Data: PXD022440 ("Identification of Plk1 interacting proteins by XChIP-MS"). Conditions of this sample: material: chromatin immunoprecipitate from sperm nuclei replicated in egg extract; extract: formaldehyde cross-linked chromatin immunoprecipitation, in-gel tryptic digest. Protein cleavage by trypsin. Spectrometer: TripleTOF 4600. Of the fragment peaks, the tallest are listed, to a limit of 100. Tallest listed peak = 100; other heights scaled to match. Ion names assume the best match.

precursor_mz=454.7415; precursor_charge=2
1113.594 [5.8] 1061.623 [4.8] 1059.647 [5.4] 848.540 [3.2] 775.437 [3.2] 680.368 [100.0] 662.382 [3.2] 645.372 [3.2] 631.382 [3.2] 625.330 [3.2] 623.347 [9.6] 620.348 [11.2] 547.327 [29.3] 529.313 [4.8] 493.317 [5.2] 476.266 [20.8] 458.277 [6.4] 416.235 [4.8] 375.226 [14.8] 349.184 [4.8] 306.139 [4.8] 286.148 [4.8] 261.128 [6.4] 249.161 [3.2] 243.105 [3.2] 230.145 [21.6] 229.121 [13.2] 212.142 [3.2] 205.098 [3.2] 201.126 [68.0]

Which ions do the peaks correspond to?
375.226: y3 +KLD
476.266: y4 +T
623.347: y5 +F
680.368: y6 +G
229.121: b2 +DI
775.437: b7
201.126: a2
205.098: internal-GF

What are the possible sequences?
DIGFTKLD
How sure: 0.99
Alternatives: none